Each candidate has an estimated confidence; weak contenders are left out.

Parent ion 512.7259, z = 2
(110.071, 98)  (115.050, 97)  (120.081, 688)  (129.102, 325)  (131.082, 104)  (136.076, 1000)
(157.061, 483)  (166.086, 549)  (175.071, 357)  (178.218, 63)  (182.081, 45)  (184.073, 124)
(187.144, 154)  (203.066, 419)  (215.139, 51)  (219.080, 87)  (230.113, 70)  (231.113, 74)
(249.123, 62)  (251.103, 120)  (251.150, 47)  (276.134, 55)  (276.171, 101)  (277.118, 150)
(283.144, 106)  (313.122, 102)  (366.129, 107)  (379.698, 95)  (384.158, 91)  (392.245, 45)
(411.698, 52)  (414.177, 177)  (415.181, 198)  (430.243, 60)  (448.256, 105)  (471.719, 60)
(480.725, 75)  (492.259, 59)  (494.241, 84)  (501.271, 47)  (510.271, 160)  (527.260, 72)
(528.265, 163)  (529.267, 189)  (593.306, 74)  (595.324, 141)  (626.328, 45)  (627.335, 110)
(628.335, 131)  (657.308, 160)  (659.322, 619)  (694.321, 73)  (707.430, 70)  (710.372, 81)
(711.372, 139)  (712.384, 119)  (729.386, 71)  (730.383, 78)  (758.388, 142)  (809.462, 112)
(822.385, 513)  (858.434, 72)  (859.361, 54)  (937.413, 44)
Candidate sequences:
1. SDYFKAM[+15.9949]F (confidence 0.99)
Molecular formula: C48H65N9O14S
Precursor mass error: +0.1 ppm
Explained intensity: 56%
Backbone bonds with an ion: 6 of 7
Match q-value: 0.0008
Precursor neutral mass: 1023.437 Da
Order not fixed by the main ion series: F4-K5
Ions assigned:
(110.071, 98)(none)  (115.050, 97)(none)  (120.081, 688)(imm. F)  (129.102, 325)(none)  (131.082, 104)(none)  (136.076, 1000)(imm. Y)
(157.061, 483)(none)  (166.086, 549)(y1)  (175.071, 357)(a2)  (178.218, 63)(none)  (182.081, 45)(none)  (184.073, 124)(none)
(187.144, 154)(none)  (203.066, 419)(b2)  (215.139, 51)(none)  (219.080, 87)(int(AM[+15.9949]))  (230.113, 70)(none)  (231.113, 74)(none)
(249.123, 62)(y2-64)  (251.103, 120)(none)  (251.150, 47)(none)  (276.134, 55)(none)  (276.171, 101)(int(FK))  (277.118, 150)(none)
(283.144, 106)(none)  (313.122, 102)(y2)  (366.129, 107)(b3)  (379.698, 95)(y6-64(2+))  (384.158, 91)(y3)  (392.245, 45)(none)
(411.698, 52)(y6(2+))  (414.177, 177)(none)  (415.181, 198)(none)  (430.243, 60)(none)  (448.256, 105)(y4-64)  (471.719, 60)(none)
(480.725, 75)(precursor-64(2+))  (492.259, 59)(none)  (494.241, 84)(y4-18)  (501.271, 47)(none)  (510.271, 160)(int(YFKA))  (527.260, 72)(none)
(528.265, 163)(none)  (529.267, 189)(none)  (593.306, 74)(none)  (595.324, 141)(y5-64)  (626.328, 45)(none)  (627.335, 110)(none)
(628.335, 131)(none)  (657.308, 160)(none)  (659.322, 619)(y5)  (694.321, 73)(b6-18)  (707.430, 70)(none)  (710.372, 81)(none)
(711.372, 139)(none)  (712.384, 119)(none)  (729.386, 71)(none)  (730.383, 78)(none)  (758.388, 142)(y6-64)  (809.462, 112)(none)
(822.385, 513)(y6)  (858.434, 72)(none)  (859.361, 54)(b7)  (937.413, 44)(y7)

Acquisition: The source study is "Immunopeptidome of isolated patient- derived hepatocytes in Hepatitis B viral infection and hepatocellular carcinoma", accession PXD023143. Sample source (organism): Homo sapiens. Conditions of this sample: extract: HLA-I bound peptides (immunoprecipitation). Enzyme field: none; sample not digested. MS2 spectra: HCD, acquired on Orbitrap Fusion Lumos.